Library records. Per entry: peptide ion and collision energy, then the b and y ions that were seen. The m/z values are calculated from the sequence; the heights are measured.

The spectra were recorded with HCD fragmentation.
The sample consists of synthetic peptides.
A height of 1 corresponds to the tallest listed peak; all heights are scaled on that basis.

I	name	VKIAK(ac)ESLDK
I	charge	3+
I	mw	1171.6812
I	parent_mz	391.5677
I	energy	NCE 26
147.113:0.32 "y1"
188.116:0.01 "y3 2+"
228.171:0.26 "b2"
231.632:0.04 "y4 2+"
262.140:0.58 "y2"
291.702:0.15 "b5 2+"
341.255:0.10 "b3"
356.224:0.04 "b6 2+"
375.224:0.26 "y3"
381.206:0.17 "y6 2+"
399.740:0.02 "b7 2+"
412.292:0.14 "b4"
416.724:0.07 "y7 2+"
462.256:0.74 "y4"
473.266:0.07 "y8 2+"
537.314:1.00 "y9 2+"
582.397:0.13 "b5"
591.298:0.50 "y5"
711.440:0.03 "b6"
761.404:0.13 "y6"
798.472:0.02 "b7"
832.441:0.29 "y7"
945.525:0.10 "y8"

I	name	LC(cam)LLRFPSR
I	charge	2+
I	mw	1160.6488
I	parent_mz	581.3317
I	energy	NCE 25
175.119:1.00 "y1"
274.122:0.53 "b2"
359.204:0.29 "y3"
387.206:0.26 "b3"
444.774:0.22 "y7 2+"
506.272:0.44 "y4"
524.790:0.11 "y8 2+"
656.391:0.26 "b5"
775.457:0.05 "y6"
803.460:0.19 "b6"
987.544:0.60 "b8"

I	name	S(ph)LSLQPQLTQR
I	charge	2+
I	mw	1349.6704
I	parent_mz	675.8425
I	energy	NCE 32
175.119:0.03 "y1"
281.090:0.09 "b2"
303.178:0.02 "y2"
368.122:0.10 "b3"
371.714:0.04 "y6 2+"
404.225:0.07 "y3"
481.206:0.01 "b4"
517.309:0.04 "y4"
645.368:0.02 "y5"
742.421:1.00 "y6"
870.479:0.20 "y7"
983.563:0.07 "y8"
1070.595:0.04 "y9"

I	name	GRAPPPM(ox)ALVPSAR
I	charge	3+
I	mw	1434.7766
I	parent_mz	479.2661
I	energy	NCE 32
175.119:0.09 "y1"
191.614:0.11 "b4 2+"
214.130:0.01 "b2"
215.624:0.10 "y4 2+"
240.140:0.30 "b5 2+"
246.156:0.01 "y2"
285.167:0.10 "b3"
288.666:0.38 "b6 2+"
333.188:0.05 "y3"
362.184:0.55 "b7 2+"
382.220:0.13 "b4"
397.703:0.38 "b8 2+"
430.241:1.00 "y4"
454.245:0.08 "b9 2+"
479.263:0.10 "y9 2+"
503.779:0.01 "b10 2+"
529.309:0.39 "y5"
642.393:0.18 "y6"
713.430:0.28 "y7"
723.361:0.07 "b7"
794.398:0.20 "b8"
860.466:0.04 "y8"
907.482:0.05 "b9"
957.519:0.02 "y9"

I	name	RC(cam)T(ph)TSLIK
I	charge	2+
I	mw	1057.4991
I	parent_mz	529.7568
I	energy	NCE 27
147.113:1.00 "y1"
260.197:0.44 "y2"
317.139:0.12 "b2"
373.281:0.07 "y3"
460.313:0.11 "y4"
498.153:0.15 "b3"
561.361:0.53 "y5"
599.201:0.04 "b4"
686.233:0.19 "b5"
799.317:0.71 "b6"
912.401:0.92 "b7"

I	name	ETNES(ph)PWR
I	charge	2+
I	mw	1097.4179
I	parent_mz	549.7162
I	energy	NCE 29
175.119:0.65 "y1"
231.098:0.13 "b2"
361.198:0.24 "y2"
434.671:0.10 "y6 2+"
458.251:1.00 "y3"
625.249:0.37 "y4"
754.292:0.15 "y5"
868.335:0.37 "y6"

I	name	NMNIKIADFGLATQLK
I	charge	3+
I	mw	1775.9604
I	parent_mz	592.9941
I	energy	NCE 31
147.113:0.17 "y1"
246.091:0.52 "b2"
260.197:0.11 "y2"
337.216:0.04 "y6 2+"
388.255:0.08 "y3"
439.261:0.07 "y8 2+"
450.734:0.03 "b8 2+"
489.303:0.37 "y4"
560.340:1.00 "y5"
601.313:0.14 "b5"
673.424:0.31 "y6"
714.397:0.12 "b6"
730.446:0.87 "y7"
766.446:0.10 "y14 2+"
785.434:0.06 "b7"
877.514:0.23 "y8"
900.461:0.13 "b8"
992.541:0.22 "y9"
1047.529:0.04 "b9"
1063.578:0.25 "y10"
1104.551:0.11 "b10"
1176.662:0.08 "y11"

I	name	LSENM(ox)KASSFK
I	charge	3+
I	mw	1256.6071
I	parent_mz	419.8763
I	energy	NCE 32
147.113:0.59 "y1"
201.123:0.28 "b2"
294.181:0.02 "y2"
330.166:0.03 "b3"
381.213:0.02 "y3"
407.710:0.12 "y7 2+"
444.209:0.30 "b4"
464.731:0.40 "y8 2+"
468.245:0.05 "y4"
529.253:0.12 "y9 2+"
539.282:0.04 "y5"
572.769:0.46 "y10 2+"
591.244:0.15 "b5"
667.377:1.00 "y6"
814.413:0.24 "y7"
928.456:0.33 "y8"

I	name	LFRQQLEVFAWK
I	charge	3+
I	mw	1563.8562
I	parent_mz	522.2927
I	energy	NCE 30
147.113:0.37 "y1"
261.160:0.11 "b2"
273.163:0.03 "b4 2+"
276.152:0.09 "y4 2+"
325.687:0.03 "y5 2+"
333.192:0.72 "y2"
337.193:0.37 "b5 2+"
393.735:0.17 "b6 2+"
404.229:0.55 "y3"
417.261:0.15 "b3"
458.256:0.11 "b7 2+"
545.319:0.19 "b4"
551.298:0.99 "y4"
650.366:0.88 "y5"
652.859:0.62 "y10 2+"
673.378:0.98 "b5"
709.883:0.03 "b11 2+"
726.393:1.00 "y11 2+"
779.409:0.91 "y6"
786.462:0.24 "b6"
892.493:0.17 "y7"
915.505:0.42 "b7"
1014.573:0.05 "b8"
1232.679:0.03 "b10"

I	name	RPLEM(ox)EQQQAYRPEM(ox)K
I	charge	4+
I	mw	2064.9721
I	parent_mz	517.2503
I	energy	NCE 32
147.113:0.09 "y1"
212.099:0.03 "y3 2+"
248.648:0.05 "b4 2+"
254.161:0.32 "b2"
294.148:0.17 "y2"
322.165:0.20 "b5 2+"
338.676:0.03 "y5 2+"
367.245:0.58 "b3"
386.687:0.13 "b6 2+"
420.208:0.08 "y6 2+"
450.716:0.06 "b7 2+"
455.726:0.21 "y7 2+"
496.288:1.00 "b4"
514.745:0.04 "b8 2+"
519.755:0.23 "y8 2+"
520.244:0.22 "y4"
524.238:0.02 "y12 3+"
567.252:0.05 "y13 3+"
583.785:0.25 "y9 2+"
614.293:0.02 "b10 2+"
643.323:0.34 "b5"
647.814:0.11 "y10 2+"
676.345:0.10 "y5"
695.825:0.07 "b11 2+"
712.335:0.12 "y11 2+"
772.366:0.18 "b6"
785.853:0.02 "y12 2+"
839.408:0.09 "y6"
900.424:0.05 "b7"
910.445:0.13 "y7"
1038.504:0.05 "y8"
1166.562:0.01 "y9"

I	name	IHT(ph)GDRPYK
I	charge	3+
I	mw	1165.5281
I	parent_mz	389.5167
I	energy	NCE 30
147.113:0.50 "y1"
251.150:1.00 "b2"
282.169:0.20 "y4 2+"
310.176:0.12 "y2"
368.193:0.33 "y6 2+"
407.229:0.34 "y3"
527.229:0.49 "y8 2+"
563.330:0.22 "y4"
678.357:0.17 "y5"
735.378:0.56 "y6"

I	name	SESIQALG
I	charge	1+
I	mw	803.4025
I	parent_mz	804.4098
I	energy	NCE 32
189.123:0.16 "y2"
217.082:0.68 "b2"
304.114:1.00 "b3"
388.219:0.19 "y4"
417.198:0.19 "b4"
545.257:0.18 "b5"
616.294:0.47 "b6"

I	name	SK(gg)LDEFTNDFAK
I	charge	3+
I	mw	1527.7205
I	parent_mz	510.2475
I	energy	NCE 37
147.113:0.55 "y1"
183.113:0.07 "y3 2+"
218.150:0.43 "y2"
330.177:0.24 "b2"
348.172:0.03 "y6 2+"
365.218:0.52 "y3"
443.261:0.20 "b3"
480.245:0.43 "y4"
558.288:0.20 "b4"
594.288:0.79 "y5"
687.331:0.43 "b5"
695.336:1.00 "y6"
834.399:0.12 "b6"
842.404:0.18 "y7"